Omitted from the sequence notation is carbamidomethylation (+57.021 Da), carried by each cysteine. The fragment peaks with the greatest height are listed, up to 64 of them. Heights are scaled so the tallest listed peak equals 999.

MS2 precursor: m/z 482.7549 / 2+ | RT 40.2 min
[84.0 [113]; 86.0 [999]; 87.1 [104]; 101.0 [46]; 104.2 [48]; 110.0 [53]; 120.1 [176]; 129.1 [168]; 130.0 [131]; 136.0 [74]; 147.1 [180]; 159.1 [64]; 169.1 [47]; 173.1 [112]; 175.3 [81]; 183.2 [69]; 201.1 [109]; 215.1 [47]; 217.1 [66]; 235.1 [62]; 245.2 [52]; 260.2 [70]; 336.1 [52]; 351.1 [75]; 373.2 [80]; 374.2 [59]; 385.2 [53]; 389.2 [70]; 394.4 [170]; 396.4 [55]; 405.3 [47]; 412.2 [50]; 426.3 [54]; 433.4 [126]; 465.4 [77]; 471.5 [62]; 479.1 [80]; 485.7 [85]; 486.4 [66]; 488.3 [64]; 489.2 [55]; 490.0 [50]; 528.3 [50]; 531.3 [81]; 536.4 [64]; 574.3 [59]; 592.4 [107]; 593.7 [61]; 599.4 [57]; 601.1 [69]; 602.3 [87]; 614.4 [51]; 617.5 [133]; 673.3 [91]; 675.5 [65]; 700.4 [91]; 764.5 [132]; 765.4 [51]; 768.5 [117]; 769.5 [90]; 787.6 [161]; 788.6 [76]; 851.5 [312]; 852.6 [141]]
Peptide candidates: {"LSM(ox)EDLLK": "99%"}
Modifications: oxidation on M3; Cleavages seen: 7 of 7; Source protein: Delta-aminolevulinic acid dehydratase (PBGS, S8F7E9); Position in protein: 372-379; Residues the ladder does not order: none
Peak identities: 147.1 -> y1+ | 260.2 -> y2+ | 373.2 -> y3+ | 488.3 -> y4+ | 617.5 -> y5+ | 764.5 -> y6+ | 851.5 -> y7+ | 426.3 -> y7++ | 201.1 -> b2+ | 592.4 -> b5+ | 129.1 -> y1-H2O+ | 599.4 -> y5-H2O+ | 183.2 -> b2-H2O+ | 574.3 -> b5-H2O+ | 173.1 -> a2+ | 765.4 -> y6+ iso1 | 852.6 -> y7+ iso1

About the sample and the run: Source species: Toxoplasma gondii. Digestion: trypsin. Instrument: Orbitrap Eclipse. MS2 resolution: low (0.5 m/z tolerance).